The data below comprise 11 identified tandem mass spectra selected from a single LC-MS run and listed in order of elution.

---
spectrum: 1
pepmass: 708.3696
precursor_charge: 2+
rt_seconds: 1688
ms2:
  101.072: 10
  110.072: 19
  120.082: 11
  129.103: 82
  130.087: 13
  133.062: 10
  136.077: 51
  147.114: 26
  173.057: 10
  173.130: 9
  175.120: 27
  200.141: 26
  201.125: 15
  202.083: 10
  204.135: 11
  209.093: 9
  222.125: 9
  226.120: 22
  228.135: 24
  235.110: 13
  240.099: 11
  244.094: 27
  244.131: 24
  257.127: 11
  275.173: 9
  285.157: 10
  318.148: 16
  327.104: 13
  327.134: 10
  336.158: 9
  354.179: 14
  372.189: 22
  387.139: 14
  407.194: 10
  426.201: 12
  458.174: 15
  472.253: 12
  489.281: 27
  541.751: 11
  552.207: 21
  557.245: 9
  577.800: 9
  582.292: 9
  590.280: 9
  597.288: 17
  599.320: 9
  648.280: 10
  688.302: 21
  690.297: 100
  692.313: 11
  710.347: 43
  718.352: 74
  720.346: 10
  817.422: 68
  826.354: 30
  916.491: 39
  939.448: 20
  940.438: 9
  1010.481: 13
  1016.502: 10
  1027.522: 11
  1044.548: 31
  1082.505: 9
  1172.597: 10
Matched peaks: 101.072 (imm(Q)), 175.120 (y1), 226.120 (b2-18), 244.131 (b2), 354.179 (b3-18), 372.189 (b3), 472.253 (y4-17), 489.281 (y4), 577.800 (y11-18^2), 582.292 (b5-17), 599.320 (b5), 718.352 (y7), 817.422 (y8), 916.491 (y9), 1027.522 (y10-17), 1044.548 (y10)
Best candidate: DKQQVVGGDSNLR - very strong, 99%
Error: +5.8 ppm
Apparently also in the isolation window: ATYAALGGDGHNNR (2+, m/z 708.84): 336.158 (b3), 407.194 (b4), 597.288 (y5), 939.448 (y9), 1010.481 (y10)

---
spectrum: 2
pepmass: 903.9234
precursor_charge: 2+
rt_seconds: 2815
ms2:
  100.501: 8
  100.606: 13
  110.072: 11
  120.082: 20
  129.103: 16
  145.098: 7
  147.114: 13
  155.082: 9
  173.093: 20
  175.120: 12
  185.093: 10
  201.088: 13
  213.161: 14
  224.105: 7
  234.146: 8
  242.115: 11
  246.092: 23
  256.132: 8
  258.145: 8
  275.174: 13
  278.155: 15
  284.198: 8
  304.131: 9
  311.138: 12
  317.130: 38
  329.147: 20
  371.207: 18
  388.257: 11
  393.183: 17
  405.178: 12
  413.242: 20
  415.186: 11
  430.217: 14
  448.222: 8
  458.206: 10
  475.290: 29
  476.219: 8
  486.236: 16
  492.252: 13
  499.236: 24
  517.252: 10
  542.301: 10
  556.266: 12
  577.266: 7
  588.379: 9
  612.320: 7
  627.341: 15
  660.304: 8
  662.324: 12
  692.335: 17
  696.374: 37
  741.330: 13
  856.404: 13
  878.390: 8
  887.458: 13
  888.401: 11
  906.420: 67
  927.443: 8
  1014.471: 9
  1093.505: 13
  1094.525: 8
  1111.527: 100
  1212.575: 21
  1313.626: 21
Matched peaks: 110.072 (imm(H)), 120.082 (imm(F)), 129.103 (y1-18), 145.098 (a2), 147.114 (y1), 155.082 (b2-18), 173.093 (b2), 234.146 (y2), 242.115 (b3-18), 256.132 (PSA internal), 329.147 (b4-18), 371.207 (y3), 476.219 (b5-18), 486.236 (y4), 556.266 (y10^2), 577.266 (b6-18), 696.374 (y6), 856.404 (y7), 927.443 (y8), 1014.471 (y9), 1093.505 (y10-18), 1111.527 (y10), 1212.575 (y11), 1313.626 (y12)
Best candidate: ATSSFTTPSAC[+57.0215]PIDHSK - very strong, 99%
Error: +3.8 ppm

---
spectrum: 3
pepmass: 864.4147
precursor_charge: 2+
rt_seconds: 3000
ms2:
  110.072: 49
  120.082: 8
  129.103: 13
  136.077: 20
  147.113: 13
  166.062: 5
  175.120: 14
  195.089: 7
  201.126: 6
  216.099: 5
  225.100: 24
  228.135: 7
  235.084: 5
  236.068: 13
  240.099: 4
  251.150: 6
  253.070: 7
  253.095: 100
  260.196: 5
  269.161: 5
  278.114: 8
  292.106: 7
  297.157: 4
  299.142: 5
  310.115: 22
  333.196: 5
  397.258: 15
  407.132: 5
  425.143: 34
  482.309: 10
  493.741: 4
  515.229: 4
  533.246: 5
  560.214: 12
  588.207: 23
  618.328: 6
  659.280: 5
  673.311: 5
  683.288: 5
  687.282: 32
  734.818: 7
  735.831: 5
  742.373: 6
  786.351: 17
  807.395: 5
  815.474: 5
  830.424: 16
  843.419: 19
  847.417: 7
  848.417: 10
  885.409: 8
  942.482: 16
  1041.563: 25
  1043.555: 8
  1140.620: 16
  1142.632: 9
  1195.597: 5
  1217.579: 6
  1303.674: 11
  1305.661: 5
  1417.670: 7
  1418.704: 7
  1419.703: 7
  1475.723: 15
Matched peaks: 110.072 (imm(H)), 129.103 (y1-18), 136.077 (imm(Y)), 147.113 (y1), 195.089 (HG internal), 201.126 (VT internal), 216.099 (TN internal), 225.100 (a2), 235.084 (b2-18), 251.150 (HL internal), 253.095 (b2), 260.196 (y2), 292.106 (b3-18), 310.115 (b3), 397.258 (y3), 407.132 (b4-18), 425.143 (b4), 493.741 (b9^2), 560.214 (a5), 588.207 (b5), 659.280 (a6), 687.282 (b6), 734.818 (b13^2), 742.373 (y6), 786.351 (b7), 843.419 (y7), 885.409 (b8), 942.482 (y8), 1041.563 (y9), 1140.620 (y10), 1303.674 (y11), 1418.704 (y12), 1419.703 (y12 M+1), 1475.723 (y13)
Best candidate: DHGDYVVVTNC[+57.0215]AHLK - very strong, 99%
Error: +3.0 ppm

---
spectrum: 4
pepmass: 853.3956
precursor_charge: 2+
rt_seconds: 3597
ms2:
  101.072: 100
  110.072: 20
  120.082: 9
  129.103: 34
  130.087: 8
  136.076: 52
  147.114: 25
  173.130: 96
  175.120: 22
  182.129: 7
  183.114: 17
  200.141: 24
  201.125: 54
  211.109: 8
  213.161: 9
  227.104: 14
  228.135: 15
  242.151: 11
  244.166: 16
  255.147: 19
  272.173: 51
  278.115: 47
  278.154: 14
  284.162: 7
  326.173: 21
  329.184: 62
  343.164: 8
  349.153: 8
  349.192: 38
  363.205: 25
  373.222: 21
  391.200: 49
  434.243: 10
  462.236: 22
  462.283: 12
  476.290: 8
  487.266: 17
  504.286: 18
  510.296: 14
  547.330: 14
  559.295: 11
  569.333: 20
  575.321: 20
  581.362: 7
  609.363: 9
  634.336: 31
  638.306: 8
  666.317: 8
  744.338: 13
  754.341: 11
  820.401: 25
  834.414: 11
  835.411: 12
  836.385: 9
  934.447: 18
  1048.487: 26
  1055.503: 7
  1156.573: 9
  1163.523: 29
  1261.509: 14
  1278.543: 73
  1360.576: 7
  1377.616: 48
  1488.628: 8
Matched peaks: 101.072 (imm(Q)), 120.082 (imm(F)), 173.130 (a2), 175.120 (y1), 183.114 (b2-18), 200.141 (QV-28 internal), 201.125 (b2), 228.135 (QV internal), 242.151 (LQ internal), 255.147 (y2-17), 272.173 (y2), 329.184 (b3), 343.164 (QVD internal), 373.222 (y3), 487.266 (y4), 634.336 (y5), 744.338 (y13-18^2), 754.341 (b7-18), 820.401 (y7), 934.447 (y8), 1048.487 (y9), 1163.523 (y10), 1261.509 (y11-17), 1278.543 (y11), 1360.576 (y12-17), 1377.616 (y12)
Best candidate: SLQVDDNNGEFNTPR - very strong, 99%
Error: +3.7 ppm

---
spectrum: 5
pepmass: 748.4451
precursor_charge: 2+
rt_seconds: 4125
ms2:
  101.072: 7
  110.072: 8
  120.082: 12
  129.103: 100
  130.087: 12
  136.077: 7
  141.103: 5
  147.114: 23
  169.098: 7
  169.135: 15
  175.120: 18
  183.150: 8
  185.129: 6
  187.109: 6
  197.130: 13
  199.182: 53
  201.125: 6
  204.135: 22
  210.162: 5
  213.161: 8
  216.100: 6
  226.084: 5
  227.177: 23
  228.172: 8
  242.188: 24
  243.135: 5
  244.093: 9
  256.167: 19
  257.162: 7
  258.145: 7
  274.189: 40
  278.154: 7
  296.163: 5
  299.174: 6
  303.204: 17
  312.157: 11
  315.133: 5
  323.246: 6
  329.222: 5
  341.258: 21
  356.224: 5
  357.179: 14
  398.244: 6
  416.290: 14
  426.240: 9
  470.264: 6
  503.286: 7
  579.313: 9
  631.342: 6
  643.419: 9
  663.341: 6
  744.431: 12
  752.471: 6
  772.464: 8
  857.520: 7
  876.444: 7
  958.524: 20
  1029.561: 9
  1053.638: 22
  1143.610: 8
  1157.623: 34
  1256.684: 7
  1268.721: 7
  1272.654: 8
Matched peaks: 101.072 (imm(Q)), 129.103 (y1-18), 130.087 (y1-17), 147.114 (y1), 210.162 (b2-18), 228.172 (b2), 257.162 (y2-18), 258.145 (y2-17), 329.222 (b3), 426.240 (b4-17), 503.286 (y4), 631.342 (y5), 744.431 (y6), 752.471 (b7), 857.520 (y7), 1053.638 (y9), 1268.721 (y11)
Best candidate: KVTNPVILQDLQK - strong, 90%
Error: -0.9 ppm

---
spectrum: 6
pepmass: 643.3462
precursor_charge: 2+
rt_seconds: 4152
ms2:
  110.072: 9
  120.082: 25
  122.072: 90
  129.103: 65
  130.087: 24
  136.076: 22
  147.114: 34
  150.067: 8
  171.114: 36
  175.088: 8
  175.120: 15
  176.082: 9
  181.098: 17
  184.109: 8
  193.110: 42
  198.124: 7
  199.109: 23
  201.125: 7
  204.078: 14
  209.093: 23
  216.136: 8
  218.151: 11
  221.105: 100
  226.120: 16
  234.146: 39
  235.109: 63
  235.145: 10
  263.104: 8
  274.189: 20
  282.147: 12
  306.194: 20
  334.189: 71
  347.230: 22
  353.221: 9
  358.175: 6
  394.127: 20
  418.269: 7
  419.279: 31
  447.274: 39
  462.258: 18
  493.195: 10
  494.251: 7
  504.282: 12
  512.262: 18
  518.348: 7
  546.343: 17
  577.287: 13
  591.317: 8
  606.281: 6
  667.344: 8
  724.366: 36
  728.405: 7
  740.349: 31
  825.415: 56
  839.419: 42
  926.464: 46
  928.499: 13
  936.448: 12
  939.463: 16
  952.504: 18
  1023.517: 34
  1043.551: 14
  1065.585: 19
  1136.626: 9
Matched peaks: 120.082 (imm(F)), 129.103 (y1-18), 130.087 (y1-17), 136.076 (imm(Y)), 147.114 (y1), 201.125 (y2-17), 218.151 (y2), 226.120 (b2-17), 358.175 (b3), 418.269 (y4), 728.405 (y6), 1043.551 (y9)
Best candidate: NKDSIFYSLAK - strong, 90%
Error: +5.0 ppm
Apparently also in the isolation window: DFPTTGYTEVR (2+, m/z 643.31): 175.120 (y1), 263.104 (b2), 274.189 (y2), 504.282 (y4), 667.344 (y5), 724.366 (y6), 825.415 (y7), 926.464 (y8), 1023.517 (y9)

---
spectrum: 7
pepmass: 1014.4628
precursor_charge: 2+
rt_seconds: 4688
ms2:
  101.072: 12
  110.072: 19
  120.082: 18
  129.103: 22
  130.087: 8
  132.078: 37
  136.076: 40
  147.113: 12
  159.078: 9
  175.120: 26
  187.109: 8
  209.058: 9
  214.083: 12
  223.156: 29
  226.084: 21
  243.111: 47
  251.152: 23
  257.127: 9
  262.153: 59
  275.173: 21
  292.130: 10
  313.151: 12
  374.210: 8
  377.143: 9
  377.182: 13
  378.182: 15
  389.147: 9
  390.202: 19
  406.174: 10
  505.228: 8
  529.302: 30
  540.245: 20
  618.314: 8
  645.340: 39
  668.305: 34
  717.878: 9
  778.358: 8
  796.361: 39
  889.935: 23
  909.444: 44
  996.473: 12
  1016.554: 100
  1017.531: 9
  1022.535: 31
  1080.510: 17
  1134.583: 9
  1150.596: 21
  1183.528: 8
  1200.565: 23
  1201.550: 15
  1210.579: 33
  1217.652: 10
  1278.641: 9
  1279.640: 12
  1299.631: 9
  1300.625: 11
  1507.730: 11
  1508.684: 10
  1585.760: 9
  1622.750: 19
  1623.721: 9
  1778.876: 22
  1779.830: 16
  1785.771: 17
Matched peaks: 101.072 (imm(Q)), 136.076 (imm(Y)), 175.120 (y1), 226.084 (b2-17), 243.111 (b2), 262.153 (y2), 377.182 (y3), 378.182 (a3), 389.147 (b3-17), 406.174 (b3), 540.245 (y4), 668.305 (y5), 778.358 (y6-18), 796.361 (y6), 909.444 (y7), 1022.535 (y8), 1150.596 (y9), 1278.641 (y10), 1279.640 (y10 M+1), 1507.730 (y12), 1622.750 (y13)
Best candidate: NQYDNDQQLLQQYDSR - very strong, 99%
Error: +6.4 ppm

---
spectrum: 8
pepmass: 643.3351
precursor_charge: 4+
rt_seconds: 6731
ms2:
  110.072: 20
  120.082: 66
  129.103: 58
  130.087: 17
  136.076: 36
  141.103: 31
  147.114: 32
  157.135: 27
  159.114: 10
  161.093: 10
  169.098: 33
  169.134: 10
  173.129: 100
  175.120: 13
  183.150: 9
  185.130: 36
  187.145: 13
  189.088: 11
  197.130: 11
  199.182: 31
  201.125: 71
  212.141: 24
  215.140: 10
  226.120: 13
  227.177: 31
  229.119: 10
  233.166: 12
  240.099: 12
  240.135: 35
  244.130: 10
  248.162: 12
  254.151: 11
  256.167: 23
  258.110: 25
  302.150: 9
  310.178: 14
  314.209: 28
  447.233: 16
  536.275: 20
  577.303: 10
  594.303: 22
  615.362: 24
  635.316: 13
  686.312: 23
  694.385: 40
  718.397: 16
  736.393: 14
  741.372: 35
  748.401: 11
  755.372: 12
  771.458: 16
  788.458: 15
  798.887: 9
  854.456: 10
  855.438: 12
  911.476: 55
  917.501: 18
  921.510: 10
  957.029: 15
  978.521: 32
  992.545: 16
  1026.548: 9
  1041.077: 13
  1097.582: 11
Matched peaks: 110.072 (imm(H)), 129.103 (y1-18), 130.087 (y1-17), 136.076 (imm(Y)), 147.114 (y1), 310.178 (y2), 635.316 (y5), 686.312 (b6), 748.401 (y6), 755.372 (b13^2), 798.887 (b14^2), 855.438 (b15^2)
Best candidate: ERGDIDPNRDLIDSLLIHSTYK - strong, 90%
Error: -0.9 ppm
Apparently also in the isolation window: TSSVGLFFGAGSR (2+, m/z 643.34): 175.120 (y1), 189.088 (b2), 447.233 (y5), 594.303 (y6), 741.372 (y7), 854.456 (y8), 911.476 (y9), 1097.582 (y11)

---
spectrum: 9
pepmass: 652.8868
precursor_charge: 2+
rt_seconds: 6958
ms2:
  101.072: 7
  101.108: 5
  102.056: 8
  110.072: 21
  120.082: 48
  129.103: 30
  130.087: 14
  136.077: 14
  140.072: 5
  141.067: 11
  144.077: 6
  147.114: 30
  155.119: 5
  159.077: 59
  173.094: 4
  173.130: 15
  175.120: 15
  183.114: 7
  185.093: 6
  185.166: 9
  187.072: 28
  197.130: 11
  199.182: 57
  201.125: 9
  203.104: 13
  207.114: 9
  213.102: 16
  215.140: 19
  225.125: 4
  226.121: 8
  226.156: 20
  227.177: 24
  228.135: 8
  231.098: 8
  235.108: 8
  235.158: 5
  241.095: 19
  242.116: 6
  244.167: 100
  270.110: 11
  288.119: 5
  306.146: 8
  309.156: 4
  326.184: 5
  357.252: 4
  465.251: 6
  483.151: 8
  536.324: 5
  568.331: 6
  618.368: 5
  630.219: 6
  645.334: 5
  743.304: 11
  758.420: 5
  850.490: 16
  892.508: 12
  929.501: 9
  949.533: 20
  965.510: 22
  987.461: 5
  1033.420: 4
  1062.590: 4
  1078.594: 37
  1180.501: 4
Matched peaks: 120.082 (imm(F)), 175.120 (y1), 199.182 (a2), 227.177 (b2), 536.324 (y4), 850.490 (y7), 965.510 (y8), 1078.594 (y9)
Best candidate: IIIDSNLTFIR - very strong, 99%
Error: +6.9 ppm

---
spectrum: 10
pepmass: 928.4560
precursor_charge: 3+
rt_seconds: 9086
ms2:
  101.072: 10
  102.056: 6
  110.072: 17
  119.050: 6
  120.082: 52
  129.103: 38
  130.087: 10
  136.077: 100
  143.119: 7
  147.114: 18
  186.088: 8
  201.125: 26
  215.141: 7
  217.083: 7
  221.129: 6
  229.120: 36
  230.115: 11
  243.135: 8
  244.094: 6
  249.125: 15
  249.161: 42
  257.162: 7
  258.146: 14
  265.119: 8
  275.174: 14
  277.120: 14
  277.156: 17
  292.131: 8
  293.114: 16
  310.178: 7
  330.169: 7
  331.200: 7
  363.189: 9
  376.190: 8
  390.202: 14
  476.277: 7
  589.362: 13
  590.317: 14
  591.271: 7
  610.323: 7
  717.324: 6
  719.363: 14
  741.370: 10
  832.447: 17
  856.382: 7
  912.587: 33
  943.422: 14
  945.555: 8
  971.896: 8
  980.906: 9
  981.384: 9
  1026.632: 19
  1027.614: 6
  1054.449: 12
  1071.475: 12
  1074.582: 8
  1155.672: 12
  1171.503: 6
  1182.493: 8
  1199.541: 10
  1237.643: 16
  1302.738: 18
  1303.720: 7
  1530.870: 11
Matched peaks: 101.072 (imm(Q)), 102.056 (imm(E)), 110.072 (imm(H)), 129.103 (y1-18), 130.087 (y1-17), 136.077 (imm(Y)), 147.114 (y1), 249.161 (a2), 257.162 (y2-18), 258.146 (y2-17), 275.174 (y2), 277.156 (b2), 330.169 (LES internal), 390.202 (y3), 590.317 (y5), 610.323 (y10-18^2), 719.363 (y6), 832.447 (y7), 1074.582 (y9), 1237.643 (y10)
Best candidate: LYTDYIDHPTNNVYELLESIDQK - strong, 90%
Error: +4.5 ppm

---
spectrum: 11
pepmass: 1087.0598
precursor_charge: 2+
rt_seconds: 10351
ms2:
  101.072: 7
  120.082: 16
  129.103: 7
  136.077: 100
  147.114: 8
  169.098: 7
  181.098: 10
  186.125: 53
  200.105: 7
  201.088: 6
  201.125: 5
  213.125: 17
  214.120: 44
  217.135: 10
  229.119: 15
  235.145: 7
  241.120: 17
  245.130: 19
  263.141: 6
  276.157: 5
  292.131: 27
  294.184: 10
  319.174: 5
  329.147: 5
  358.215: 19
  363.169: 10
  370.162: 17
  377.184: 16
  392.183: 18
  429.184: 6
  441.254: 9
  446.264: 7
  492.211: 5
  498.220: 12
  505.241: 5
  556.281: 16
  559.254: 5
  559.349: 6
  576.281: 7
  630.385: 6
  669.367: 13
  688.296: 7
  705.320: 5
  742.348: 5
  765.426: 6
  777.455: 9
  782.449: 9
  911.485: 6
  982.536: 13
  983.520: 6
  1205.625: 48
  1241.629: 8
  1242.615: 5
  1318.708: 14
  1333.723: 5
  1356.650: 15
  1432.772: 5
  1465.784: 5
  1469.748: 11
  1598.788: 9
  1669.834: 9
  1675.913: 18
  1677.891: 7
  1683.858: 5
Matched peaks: 120.082 (imm(F)), 129.103 (y1-18), 136.077 (imm(Y)), 147.114 (y1), 201.125 (a2), 229.119 (b2), 276.157 (y2), 392.183 (b3), 446.264 (y4), 559.349 (y5), 630.385 (y6), 777.455 (y7)
Best candidate: LDYVSMMTNELVFALAVEK - very strong, 99%
Error: +9.4 ppm

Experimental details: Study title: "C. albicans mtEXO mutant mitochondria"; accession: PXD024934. The sample was sourced from Candida albicans. Recorded for this sample: material: isolated mitochondria; extract: FASP trypsin digest. Digestion protease: trypsin. Acquisition: HCD on LTQ Orbitrap Elite.